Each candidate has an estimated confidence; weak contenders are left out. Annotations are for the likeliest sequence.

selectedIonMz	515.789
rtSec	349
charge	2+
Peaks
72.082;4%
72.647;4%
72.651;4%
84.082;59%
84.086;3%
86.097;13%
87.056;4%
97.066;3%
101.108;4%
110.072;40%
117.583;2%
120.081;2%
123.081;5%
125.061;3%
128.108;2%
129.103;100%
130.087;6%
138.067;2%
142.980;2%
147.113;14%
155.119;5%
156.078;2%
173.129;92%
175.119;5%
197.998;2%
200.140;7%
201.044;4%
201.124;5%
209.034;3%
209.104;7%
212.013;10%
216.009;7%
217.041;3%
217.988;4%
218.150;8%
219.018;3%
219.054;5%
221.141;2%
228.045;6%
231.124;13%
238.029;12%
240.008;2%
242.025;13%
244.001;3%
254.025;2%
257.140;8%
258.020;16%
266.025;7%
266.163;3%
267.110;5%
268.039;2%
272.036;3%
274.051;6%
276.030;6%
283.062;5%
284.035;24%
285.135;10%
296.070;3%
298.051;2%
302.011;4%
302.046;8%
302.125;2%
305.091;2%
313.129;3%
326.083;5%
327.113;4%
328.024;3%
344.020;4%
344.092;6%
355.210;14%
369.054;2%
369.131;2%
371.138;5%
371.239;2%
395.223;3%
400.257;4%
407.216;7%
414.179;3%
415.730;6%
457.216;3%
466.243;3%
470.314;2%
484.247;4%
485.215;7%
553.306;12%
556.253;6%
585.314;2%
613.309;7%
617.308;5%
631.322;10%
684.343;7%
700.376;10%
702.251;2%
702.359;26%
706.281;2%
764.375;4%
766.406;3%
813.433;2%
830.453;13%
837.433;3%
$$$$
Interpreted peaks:
| m/z | ion |
|---|---|
| 84.082 | immonium K-NH3 |
| 86.097 | immonium L/I |
| 101.108 | immonium K |
| 110.072 | immonium H |
| 120.081 | immonium F |
| 129.103 | y1-H2O+ |
| 130.087 | y1-NH3+ |
| 147.113 | y1+ |
| 173.129 | a2+ |
| 200.140 | y2-H2O+ |
| 201.124 | b2+ |
| 218.150 | y2+ |
| 355.210 | y3+ |
| 400.257 | b4+ |
| 407.216 | b7++ |
| 414.179 | internal FEH |
| 415.730 | y7++ |
| 466.243 | y4-H2O+ |
| 484.247 | y4+ |
| 485.215 | internal AFEH |
| 613.309 | y5-H2O+ |
| 631.322 | y5+ |
| 684.343 | y6-H2O+ |
| 702.359 | y6+ |
| 813.433 | b7+ |
| 830.453 | y7+ |
Call: SIKAFEHAK
Probability correct: 0.99
Mods: none
Molecular formula: C47H75N13O13
Calculated monoisotopic mass: 1029.5607 Da
Share of listed intensity explained: 56%
Bond coverage: 7 of 8
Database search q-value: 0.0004
Organism: Nitrospira moscoviensis
Observed mass: 1029.563 Da
Order taken from the database: S1-I2

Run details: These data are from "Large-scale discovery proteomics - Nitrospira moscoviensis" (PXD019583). Sampled organism(s): Nitrospira moscoviensis. Sample details: strain: M-1; genome: NZ_CP011801.1; material: cells; medium: NOB mineral salts medium with nitrite; setting: membrane bioreactor, steady state; extract: membrane protein fraction (DDM solubilised). Proteolytic enzyme: trypsin. Tandem mass spectra were obtained on Q Exactive.